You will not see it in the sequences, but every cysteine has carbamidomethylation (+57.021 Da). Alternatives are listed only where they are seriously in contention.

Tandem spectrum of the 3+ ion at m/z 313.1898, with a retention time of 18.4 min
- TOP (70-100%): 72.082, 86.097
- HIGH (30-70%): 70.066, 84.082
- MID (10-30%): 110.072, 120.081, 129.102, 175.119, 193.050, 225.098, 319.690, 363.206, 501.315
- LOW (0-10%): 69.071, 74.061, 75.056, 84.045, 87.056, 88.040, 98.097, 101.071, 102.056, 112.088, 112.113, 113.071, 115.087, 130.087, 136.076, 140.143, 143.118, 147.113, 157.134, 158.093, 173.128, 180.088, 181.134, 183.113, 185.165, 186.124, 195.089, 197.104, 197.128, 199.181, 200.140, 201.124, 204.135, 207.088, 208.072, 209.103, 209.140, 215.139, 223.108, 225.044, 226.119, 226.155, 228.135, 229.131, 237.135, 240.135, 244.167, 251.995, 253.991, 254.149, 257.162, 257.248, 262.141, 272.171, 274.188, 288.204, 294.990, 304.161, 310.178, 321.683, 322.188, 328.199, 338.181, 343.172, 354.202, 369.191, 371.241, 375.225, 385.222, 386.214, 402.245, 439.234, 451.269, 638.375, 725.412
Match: VLSHVQVR
ID confidence: confident
Precursor mass error: -3.1 ppm
Bonds covered: 6 of 7
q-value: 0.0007
Measured neutral mass: 936.548 Da
Residues whose order the peaks leave open: V1-L2
Peak labels: 72.082 immonium V, 84.045 immonium Q-NH3, 86.097 immonium L/I, 101.071 immonium Q, 110.072 immonium H, 112.088 immonium R-NH3, 158.093 y1-NH3, 173.128 int. LS-CO, 175.119 y1, 183.113 int. LS-H2O, 185.165 a2, 197.104 int. SH-CO, 200.140 int. VQ-CO, 201.124 int. LS, 207.088 int. SH-H2O, 209.140 int. HV-CO, 225.098 int. SH, 228.135 int. VQ, 237.135 int. HV, 257.162 y2-NH3, 274.188 y2, 319.690 y5++, 338.181 int. LSH, 354.202 y6-H2O++, 363.206 y6++, 385.222 y3-NH3, 402.245 y3, 501.315 y4, 638.375 y5, 725.412 y6

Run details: Digestion was done with trypsin. MS instrument: Q Exactive HF | fragmentation: HCD.